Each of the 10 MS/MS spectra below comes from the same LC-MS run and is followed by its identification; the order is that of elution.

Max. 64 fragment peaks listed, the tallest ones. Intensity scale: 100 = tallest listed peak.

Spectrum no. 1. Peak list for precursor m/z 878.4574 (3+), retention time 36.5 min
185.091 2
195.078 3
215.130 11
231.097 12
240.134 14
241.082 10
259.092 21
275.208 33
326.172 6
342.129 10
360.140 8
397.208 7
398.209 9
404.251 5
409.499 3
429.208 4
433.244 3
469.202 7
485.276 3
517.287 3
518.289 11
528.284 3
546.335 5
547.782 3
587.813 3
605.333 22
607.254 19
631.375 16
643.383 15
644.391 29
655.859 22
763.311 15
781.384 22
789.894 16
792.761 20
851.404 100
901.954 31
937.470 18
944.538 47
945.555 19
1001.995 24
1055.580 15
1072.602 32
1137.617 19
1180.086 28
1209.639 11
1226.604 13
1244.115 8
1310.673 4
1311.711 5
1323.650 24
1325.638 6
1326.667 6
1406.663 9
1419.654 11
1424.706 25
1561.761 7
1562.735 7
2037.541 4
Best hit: EETPGQRPVVTETHQLAELNEKK - near certain, 99%
PTMs: none
Elemental formula: C112H185N33O40
Intensity explained: 57%
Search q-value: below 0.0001
Measured neutral mass: 2632.350 Da
Peak identities: y2 275.208; y3 404.251; y4 518.289; y5 631.375; y8 944.538; y9 1072.602; y10 1209.639; y10²⁺ 605.333; y11²⁺ 655.859; y20²⁺ 1137.617; b2 259.092; b3 360.140; b12 1323.650; b13 1424.706; b14 1561.761; b14²⁺ 781.384; b16²⁺ 901.954; b17²⁺ 937.470; b18²⁺ 1001.995; b21²⁺ 1180.086; b22²⁺ 1244.115; y9-NH3 1055.580; y9-NH3²⁺ 528.284; b2-H2O 241.082; b3-H2O 342.129; a2 231.097; internal-TETH 469.202

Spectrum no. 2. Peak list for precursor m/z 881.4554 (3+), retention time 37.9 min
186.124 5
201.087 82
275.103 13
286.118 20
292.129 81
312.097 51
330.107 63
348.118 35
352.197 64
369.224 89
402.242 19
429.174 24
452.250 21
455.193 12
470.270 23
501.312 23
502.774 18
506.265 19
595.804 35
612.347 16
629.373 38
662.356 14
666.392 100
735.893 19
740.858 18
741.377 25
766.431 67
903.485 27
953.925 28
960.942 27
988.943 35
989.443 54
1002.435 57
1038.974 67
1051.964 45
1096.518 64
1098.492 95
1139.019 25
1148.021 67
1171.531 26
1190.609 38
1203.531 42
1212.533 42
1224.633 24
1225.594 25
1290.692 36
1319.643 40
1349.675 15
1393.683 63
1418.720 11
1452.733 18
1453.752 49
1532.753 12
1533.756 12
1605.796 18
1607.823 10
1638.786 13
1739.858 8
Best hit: AGDRLVEVNGVNVEGETHHQVVQR - near certain, 99%
PTMs: none
Elemental formula: C110H180N38O38
Intensity explained: 25%
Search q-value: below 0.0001
Measured neutral mass: 2641.344 Da
Peak identities: y3 402.242; y4 501.312; y5 629.373; y6 766.431; y7 903.485; y7²⁺ 452.250; y8²⁺ 502.774; y10 1190.609; y10²⁺ 595.804; y11 1319.643; y12 1418.720; y13 1532.753; b6 612.347; b7 741.377; b10²⁺ 506.265; b12 1224.633; b13²⁺ 662.356; b14 1452.733; b16 1638.786; b17 1739.858; b23-H2O²⁺ 1225.594; y13 M+1 1533.756
Likely interfering peptide: YQYGGLNSGRPVTPPR (2+, m/z 881.45): b2 292.129; y3 369.224; b3 455.193; y4 470.270; y6 666.392; b10 1096.518; b13 1393.683

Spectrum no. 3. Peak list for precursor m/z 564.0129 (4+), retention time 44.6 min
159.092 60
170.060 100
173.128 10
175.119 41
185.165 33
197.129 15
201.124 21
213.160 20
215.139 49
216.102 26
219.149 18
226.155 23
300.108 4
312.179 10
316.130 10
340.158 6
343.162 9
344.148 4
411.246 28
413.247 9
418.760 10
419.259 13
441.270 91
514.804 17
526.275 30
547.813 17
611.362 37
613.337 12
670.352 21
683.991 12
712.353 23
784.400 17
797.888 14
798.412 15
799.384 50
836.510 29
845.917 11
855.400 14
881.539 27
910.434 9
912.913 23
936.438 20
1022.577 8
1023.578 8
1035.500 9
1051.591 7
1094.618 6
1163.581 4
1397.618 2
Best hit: WELDDSSEKQVHSWDVHR - near certain, 99%
PTMs: none
Elemental formula: C98H141N29O33
Intensity explained: 32%
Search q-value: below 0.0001
Measured neutral mass: 2252.022 Da
Peak identities: y1 175.119; y2 312.179; y3 411.246; y4 526.275; y5 712.353; y6 799.384; y7 936.438; y8 1035.500; y9 1163.581; y13²⁺ 797.888; y14²⁺ 855.400; y15²⁺ 912.913; b2 316.130; immonium W 159.092

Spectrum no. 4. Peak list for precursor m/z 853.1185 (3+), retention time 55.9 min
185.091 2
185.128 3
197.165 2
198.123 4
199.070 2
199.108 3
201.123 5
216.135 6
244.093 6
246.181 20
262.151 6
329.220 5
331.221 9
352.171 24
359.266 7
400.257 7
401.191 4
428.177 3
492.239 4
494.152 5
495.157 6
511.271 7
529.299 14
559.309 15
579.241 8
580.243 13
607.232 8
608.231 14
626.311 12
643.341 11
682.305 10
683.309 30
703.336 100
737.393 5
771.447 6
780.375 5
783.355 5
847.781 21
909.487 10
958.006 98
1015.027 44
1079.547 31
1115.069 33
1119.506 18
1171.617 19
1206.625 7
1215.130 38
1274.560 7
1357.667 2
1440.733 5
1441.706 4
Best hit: KSLAENPSGSLVQEPFQLATERR - very likely, 90%
PTMs: none
Elemental formula: C110H181N33O37
Intensity explained: 54%
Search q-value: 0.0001
Measured neutral mass: 2556.334 Da
Peak identities: y2 331.221; y9²⁺ 559.309; y12²⁺ 737.393; y16²⁺ 909.487; y17²⁺ 958.006; y18²⁺ 1015.027; y19²⁺ 1079.547; y20²⁺ 1115.069; y21²⁺ 1171.617; y22²⁺ 1215.130; b2 216.135; b3 329.220; b4 400.257; b5 529.299; b6 643.341; b14 1440.733; y22-NH3²⁺ 1206.625; b2-H2O 198.123; b2-NH3 199.108; b6-NH3 626.311; internal-PS 185.091; internal-LA 185.128; internal-SL 201.123; internal-EN 244.093; internal-ENPS 428.177

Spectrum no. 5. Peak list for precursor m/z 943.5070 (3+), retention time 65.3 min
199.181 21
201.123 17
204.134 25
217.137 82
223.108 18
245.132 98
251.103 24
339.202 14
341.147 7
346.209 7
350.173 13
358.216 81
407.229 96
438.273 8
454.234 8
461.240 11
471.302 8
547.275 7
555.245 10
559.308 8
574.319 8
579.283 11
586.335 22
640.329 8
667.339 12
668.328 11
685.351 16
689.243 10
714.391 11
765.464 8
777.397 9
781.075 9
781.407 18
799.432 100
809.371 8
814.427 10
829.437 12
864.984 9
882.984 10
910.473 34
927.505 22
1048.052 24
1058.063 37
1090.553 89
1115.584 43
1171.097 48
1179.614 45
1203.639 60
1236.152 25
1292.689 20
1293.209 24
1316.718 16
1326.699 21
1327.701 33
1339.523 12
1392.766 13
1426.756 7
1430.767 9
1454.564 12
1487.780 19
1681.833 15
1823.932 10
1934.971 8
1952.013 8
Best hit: MILIQDGSQNTNVDKPLRIIGDPYK - very likely, 90%
PTMs: none
Elemental formula: C124H206N34O39S
Intensity explained: 42%
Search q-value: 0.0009
Measured neutral mass: 2827.499 Da
Peak identities: y3 407.229; y5 579.283; y10²⁺ 586.335; y15²⁺ 864.984; y19²⁺ 1058.063; y20²⁺ 1115.584; y21²⁺ 1179.614; y22²⁺ 1236.152; y23²⁺ 1292.689; b2 245.132; b3 358.216; b4 471.302; b6 714.391; y21-NH3²⁺ 1171.097; a2 217.137
Likely interfering peptide: SLAEGNLLYQPQLDAQK (2+, m/z 944.49): b2 201.123; y3 346.209; y5 574.319; b7 685.351; y7 799.432; y9 1090.553; y10 1203.639; y11 1316.718; y12 1430.767; y13 1487.780

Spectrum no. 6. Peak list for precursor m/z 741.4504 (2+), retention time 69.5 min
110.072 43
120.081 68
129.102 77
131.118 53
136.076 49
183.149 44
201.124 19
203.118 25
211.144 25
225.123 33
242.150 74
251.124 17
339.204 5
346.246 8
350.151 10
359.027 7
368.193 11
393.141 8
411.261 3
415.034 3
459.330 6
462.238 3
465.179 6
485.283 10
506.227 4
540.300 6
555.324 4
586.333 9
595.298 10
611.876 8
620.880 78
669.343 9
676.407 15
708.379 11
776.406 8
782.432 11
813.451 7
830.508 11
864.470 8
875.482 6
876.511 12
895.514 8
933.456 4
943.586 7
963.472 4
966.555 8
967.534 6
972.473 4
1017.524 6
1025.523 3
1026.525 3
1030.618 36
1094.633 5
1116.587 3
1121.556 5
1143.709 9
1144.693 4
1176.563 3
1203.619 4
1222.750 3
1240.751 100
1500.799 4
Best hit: IQPLSLEELLAKK - near certain, 99%
PTMs: none
Elemental formula: C68H120N16O20
Intensity explained: 44%
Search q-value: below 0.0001
Measured neutral mass: 1480.886 Da
Peak identities: y3 346.246; y4 459.330; y7 830.508; y8 943.586; y9 1030.618; y10 1143.709; y11 1240.751; y11²⁺ 620.880; b2 242.150; b3 339.204; y1-H2O 129.102; y11-H2O 1222.750; y11-H2O²⁺ 611.876; b2-NH3 225.123; internal-PLSL 411.261; internal-PLSLEE 669.343

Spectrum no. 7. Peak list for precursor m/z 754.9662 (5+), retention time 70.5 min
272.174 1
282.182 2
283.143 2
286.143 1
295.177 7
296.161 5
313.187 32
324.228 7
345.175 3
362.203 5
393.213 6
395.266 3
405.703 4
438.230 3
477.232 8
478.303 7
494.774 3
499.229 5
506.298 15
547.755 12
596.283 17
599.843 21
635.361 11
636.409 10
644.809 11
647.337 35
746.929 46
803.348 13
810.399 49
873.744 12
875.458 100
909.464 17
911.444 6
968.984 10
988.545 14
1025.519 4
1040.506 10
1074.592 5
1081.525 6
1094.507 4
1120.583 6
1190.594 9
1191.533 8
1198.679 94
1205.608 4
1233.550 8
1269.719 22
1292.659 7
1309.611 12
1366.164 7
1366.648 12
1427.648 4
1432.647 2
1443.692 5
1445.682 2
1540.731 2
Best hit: YGPQYGHPPPPPPPPDYGPHADSPVLMVYGLDQSK - very likely, 90%
PTMs: none
Elemental formula: C175H248N42O50S
Intensity explained: 28%
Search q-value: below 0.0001
Measured neutral mass: 3769.795 Da
Peak identities: y3 362.203; y4 477.232; y6 647.337; y7 810.399; y7²⁺ 405.703; y8 909.464; y9 1040.506; b7 803.348; b9²⁺ 499.229; b10 1094.507; b10²⁺ 547.755; b11²⁺ 596.283; b12²⁺ 644.809; b25²⁺ 1309.611; y3-NH3 345.175; internal-GLD 286.143
Likely interfering peptide: QLAPLLPSLASSASR (2+, m/z 755.93): b3 313.187; b6 636.409; y9 875.458; y10 988.545; y12 1198.679; y13 1269.719

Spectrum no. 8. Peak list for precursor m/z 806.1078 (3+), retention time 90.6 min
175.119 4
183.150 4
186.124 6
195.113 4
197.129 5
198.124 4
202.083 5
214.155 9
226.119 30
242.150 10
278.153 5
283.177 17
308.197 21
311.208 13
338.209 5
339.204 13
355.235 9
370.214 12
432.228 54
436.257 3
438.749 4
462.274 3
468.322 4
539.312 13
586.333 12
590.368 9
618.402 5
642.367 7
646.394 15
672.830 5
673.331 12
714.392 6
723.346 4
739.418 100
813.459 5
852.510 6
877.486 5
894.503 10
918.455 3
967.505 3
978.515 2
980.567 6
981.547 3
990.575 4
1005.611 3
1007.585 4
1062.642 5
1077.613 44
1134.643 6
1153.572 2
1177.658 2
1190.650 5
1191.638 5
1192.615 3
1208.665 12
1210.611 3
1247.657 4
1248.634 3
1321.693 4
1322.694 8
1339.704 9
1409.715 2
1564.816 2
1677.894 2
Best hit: QILLGPNTGLSGGMPGALPPLPGKM - near certain, 99%
PTMs: none
Elemental formula: C108H182N28O30S2
Intensity explained: 78%
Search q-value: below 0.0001
Measured neutral mass: 2415.302 Da
Peak identities: y2 278.153; y4 432.228; y6 642.367; y7 739.418; y7²⁺ 370.214; y8 852.510; y9²⁺ 462.274; y10 980.567; y11 1077.613; y11²⁺ 539.312; y14 1322.694; y15 1409.715; b2 242.150; b3 355.235; b4 468.322; b9 894.503; b10 1007.585; b13 1208.665; b14 1339.704; b17 1564.816; b18 1677.894; y13-NH3 1248.634; b3-NH3 338.209; b9-NH3 877.486; b10-NH3 990.575; b13-H2O 1190.650; b13-NH3 1191.638; b14-H2O 1321.693; a2 214.155; internal-GK 186.124; internal-PP 195.113; internal-SGG 202.083; internal-PGA 226.119; internal-PGK 283.177; internal-LPP 308.197; internal-PGAL 339.204; internal-PGALP 436.257; internal-PPLPGK 590.368

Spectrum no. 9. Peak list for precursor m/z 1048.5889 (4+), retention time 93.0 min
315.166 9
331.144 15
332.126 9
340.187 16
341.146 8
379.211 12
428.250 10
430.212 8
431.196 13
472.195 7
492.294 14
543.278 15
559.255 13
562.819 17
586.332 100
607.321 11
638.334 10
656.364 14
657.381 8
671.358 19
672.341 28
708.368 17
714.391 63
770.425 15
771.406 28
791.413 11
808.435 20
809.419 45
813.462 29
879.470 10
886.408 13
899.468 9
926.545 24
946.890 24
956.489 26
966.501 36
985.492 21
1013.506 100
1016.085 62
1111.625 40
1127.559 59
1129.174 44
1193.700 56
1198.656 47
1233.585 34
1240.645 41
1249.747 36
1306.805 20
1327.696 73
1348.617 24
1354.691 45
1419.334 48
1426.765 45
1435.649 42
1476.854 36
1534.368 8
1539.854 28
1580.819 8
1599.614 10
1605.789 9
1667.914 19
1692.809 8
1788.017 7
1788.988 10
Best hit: GKEIDIDDVAAINPELLQLLPLRPKDSLPLQENVTVPK - very likely, 90%
PTMs: none
Elemental formula: C188H316N48O59
Intensity explained: 27%
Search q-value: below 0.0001
Measured neutral mass: 4190.326 Da
Peak identities: y10²⁺ 562.819; y18²⁺ 1016.085; y20²⁺ 1129.174; y22²⁺ 1249.747; y25²⁺ 1419.334; b3 315.166; b4 428.250; b5 543.278; b6 656.364; b8 886.408; b9 985.492; b11 1127.559; b12 1240.645; b13 1354.691; b28²⁺ 1534.368; internal-PEL 340.187; internal-NPE 341.146

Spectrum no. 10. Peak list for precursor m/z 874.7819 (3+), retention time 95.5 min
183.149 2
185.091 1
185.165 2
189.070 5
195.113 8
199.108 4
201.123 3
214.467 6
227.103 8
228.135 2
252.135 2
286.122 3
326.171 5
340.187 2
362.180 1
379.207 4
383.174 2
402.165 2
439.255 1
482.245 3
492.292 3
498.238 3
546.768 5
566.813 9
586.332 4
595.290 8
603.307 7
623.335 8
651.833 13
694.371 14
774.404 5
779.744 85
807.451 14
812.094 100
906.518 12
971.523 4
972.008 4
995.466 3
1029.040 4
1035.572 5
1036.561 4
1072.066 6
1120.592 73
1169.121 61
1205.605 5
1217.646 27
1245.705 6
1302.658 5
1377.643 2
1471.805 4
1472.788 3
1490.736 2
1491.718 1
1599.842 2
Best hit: GMPPPSNWRQPELPEVIAMLGFR - near certain, 99%
PTMs: none
Elemental formula: C119H184N32O31S2
Intensity explained: 83%
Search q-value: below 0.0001
Measured neutral mass: 2621.324 Da
Peak identities: y3 379.207; y4 492.292; y5 623.335; y6 694.371; y7 807.451; y8 906.518; y9 1035.572; y10²⁺ 566.813; y11 1245.705; y13 1471.805; y14 1599.842; y16²⁺ 971.523; y18²⁺ 1072.066; y19²⁺ 1120.592; y20²⁺ 1169.121; y20³⁺ 779.744; y21²⁺ 1217.646; y21³⁺ 812.094; b2 189.070; b3 286.122; b4 383.174; b12 1377.643; b13 1490.736; y3-NH3 362.180; internal-PS 185.091; internal-PP 195.113; internal-PE-CO 199.108; internal-PE 227.103; internal-PEV 326.171; internal-PEL 340.187; internal-LPEV 439.255

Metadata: Biological source: Mus musculus. Sample conditions: material: nuclear extract; extract: GFP-trap immunoprecipitate. Digestion protease: trypsin. The mass spectrometer used was Q Exactive HF-X, with HCD as the fragmentation method.